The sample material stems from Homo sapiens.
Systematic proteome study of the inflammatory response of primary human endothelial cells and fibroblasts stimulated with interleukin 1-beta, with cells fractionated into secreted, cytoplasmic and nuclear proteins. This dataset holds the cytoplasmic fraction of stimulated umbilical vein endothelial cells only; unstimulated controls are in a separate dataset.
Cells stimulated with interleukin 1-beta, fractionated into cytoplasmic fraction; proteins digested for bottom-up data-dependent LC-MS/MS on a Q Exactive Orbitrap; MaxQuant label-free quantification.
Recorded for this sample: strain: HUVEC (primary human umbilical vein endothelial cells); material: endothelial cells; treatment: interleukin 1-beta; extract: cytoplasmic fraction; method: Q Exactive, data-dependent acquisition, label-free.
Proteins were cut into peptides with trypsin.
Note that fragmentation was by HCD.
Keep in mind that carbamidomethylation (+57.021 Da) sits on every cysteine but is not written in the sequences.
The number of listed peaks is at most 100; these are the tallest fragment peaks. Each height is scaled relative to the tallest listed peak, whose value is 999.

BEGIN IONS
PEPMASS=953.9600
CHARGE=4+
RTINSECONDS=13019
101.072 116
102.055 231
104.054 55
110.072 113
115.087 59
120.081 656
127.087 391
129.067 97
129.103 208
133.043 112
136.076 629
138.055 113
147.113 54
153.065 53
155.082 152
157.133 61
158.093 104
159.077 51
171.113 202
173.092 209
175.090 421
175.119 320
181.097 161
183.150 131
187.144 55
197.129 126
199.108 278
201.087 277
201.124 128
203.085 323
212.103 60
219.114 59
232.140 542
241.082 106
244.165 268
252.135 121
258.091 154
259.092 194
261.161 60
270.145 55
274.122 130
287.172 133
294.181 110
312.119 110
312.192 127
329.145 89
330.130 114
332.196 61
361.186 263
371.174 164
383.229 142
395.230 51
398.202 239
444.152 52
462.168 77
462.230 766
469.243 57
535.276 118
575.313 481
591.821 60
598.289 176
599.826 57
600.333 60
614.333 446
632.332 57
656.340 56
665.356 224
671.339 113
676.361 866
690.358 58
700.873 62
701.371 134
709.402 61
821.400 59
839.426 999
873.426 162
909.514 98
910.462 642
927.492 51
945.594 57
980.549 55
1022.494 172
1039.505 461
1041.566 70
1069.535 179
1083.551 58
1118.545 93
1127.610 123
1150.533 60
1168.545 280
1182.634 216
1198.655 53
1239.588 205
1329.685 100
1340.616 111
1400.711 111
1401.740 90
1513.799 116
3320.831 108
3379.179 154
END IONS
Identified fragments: 175.119 y1 +R, 232.140 y2 +G, 361.186 y3 +E, 181.097 y3++, 462.230 y4 +T, 575.313 y5 +L, 676.361 y6 +T, 839.426 y7 +Y, 910.462 y8 +A, 1039.505 y9 +E, 1168.545 y10 +E, 1239.588 y11 +A, 1340.616 y12 +T, 203.085 b2 +AM, 274.122 b3 +A, 873.426 b8, 1069.535 b10 +PV, 535.276 b10++, 1182.634 b11 +I, 591.821 b11++, 1329.685 b12 +F, 665.356 b12++, 700.873 b13++ +A, 1513.799 b14 +L, 158.093 y1-NH3, 1022.494 y9-NH3, 1150.533 y10-H2O, 656.340 b12-H2O++, 1083.551 b21-H2O++, 175.090 a2, 155.082 internal-TA-H2O, 159.077 internal-AS, 171.113 internal-PT-CO, 173.092 internal-TA, 197.129 internal-PV, 199.108 internal-PT, 201.087 internal-AE, 201.124 internal-SI, 219.114 internal-FA, 241.082 internal-EE-H2O, 252.135 internal-PTA-H2O, 259.092 internal-EE, 261.161 internal-IF, 270.145 internal-PTA, 312.119 internal-AEE-H2O, 329.145 internal-QAE, 330.130 internal-AEE, 332.196 internal-IFA, 398.202 internal-PTAQ, 462.168 internal-AECT, 469.243 internal-PTAQA, 101.072 Imm-Q, 102.055 Imm-E, 104.054 Imm-M, 120.081 Imm-F, 133.043 Imm-C(cam), 136.076 Imm-Y
Plausible peptides:
1. AMASINERPVIFALSN[Deamidated]PTAQAECTAEEAYTLTEGR, probability 50%
2. AMASINERPVIFALSNPTAQ[Deamidated]AECTAEEAYTLTEGR, probability 30%
3. AMASINERPVIFALSNPTAQAECTAEEAYTLTEGR via the M+1 peak, probability 15%
Species: Homo sapiens
Measured neutral mass: 3811.811 Da